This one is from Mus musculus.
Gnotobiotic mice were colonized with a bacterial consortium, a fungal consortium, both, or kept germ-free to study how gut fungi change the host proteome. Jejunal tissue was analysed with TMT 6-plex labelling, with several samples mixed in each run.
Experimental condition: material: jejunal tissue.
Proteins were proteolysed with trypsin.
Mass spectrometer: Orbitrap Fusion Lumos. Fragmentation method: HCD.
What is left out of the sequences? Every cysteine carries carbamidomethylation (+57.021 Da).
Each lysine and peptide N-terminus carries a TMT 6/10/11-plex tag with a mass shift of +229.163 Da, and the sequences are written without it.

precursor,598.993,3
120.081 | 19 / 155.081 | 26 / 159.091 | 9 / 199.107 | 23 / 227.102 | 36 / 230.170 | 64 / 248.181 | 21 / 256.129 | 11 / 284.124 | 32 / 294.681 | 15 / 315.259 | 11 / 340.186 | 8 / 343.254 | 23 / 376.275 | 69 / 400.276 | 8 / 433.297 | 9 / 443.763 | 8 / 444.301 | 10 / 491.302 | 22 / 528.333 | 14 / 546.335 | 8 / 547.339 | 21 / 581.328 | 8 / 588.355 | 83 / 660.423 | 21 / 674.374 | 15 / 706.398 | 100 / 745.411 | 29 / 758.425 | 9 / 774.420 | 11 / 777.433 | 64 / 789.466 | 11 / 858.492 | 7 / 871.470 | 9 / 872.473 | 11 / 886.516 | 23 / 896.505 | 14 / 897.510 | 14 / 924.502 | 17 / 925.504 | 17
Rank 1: ITFDAFPGEPDK, 0.99
Mods: only the fixed ones | Calculated mass: 1793.9605 Da | Cleavages seen: 9 of 11 | Species: Mus musculus | Observed mass: 1793.957 Da
Fragment annotation: 120.081 (imm F); 155.081 (int(PG)); 199.107 (int(EP-CO)); 227.102 (int(EP)); 230.170 (tag ion); 284.124 (int(PGE)); 294.681 (y3^2); 315.259 (a1); 343.254 (b1); 376.275 (y1); 444.301 (b2); 491.302 (y2); 588.355 (y3); 706.398 (b4); 774.420 (y5); 777.433 (b5); 871.470 (y6); 896.505 (a6); 897.510 (a6 iso1); 924.502 (b6); 925.504 (b6 iso1)